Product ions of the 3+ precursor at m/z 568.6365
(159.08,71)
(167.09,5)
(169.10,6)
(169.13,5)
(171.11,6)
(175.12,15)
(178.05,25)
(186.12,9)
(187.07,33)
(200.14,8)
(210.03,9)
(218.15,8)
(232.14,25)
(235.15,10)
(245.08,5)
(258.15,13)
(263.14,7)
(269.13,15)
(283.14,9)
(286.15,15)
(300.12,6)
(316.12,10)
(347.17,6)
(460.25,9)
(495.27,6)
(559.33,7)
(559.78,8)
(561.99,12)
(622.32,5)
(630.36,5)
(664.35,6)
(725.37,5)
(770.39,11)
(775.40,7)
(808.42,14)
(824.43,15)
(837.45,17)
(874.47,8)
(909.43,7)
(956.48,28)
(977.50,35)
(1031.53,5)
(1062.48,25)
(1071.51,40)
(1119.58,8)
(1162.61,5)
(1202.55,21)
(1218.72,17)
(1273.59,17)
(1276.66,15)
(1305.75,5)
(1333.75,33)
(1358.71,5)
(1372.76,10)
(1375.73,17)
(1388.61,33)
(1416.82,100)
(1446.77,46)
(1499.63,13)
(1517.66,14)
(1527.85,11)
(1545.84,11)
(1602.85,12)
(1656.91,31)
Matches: {"TGVAVNK[+57.0215]PAEFTVDAK": "90%"}
Modified residues: carbamidomethylation on K7 | Molecular formula: C75H122N20O25 | Calculated mass: 1702.8890 Da | Precursor mass error: -0.8 ppm | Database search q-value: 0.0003 | Order taken from the database: P8-V13, A15-K16
Marked peaks: 159.08 b2; 167.09 y3(2+); 200.14 y2-18; 218.15 y2; 258.15 b3; 770.39 b15-18(2+); 977.50 y9; 1162.61 y10; 1276.66 y11; 1358.71 y12-17; 1375.73 y12; 1446.77 y13; 1545.84 y14; 1602.85 y15

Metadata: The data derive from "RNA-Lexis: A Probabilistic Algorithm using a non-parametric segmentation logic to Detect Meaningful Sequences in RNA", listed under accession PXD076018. The biological material was derived from Homo sapiens. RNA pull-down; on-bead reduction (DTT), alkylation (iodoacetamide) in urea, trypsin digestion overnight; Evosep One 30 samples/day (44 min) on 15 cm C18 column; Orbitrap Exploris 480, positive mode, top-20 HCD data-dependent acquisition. Protein digestion was performed with trypsin. These spectra were measured on Orbitrap Exploris 480. The peak lists were processed by MaxQuant, which moves fragments of known charge to their 1+ m/z.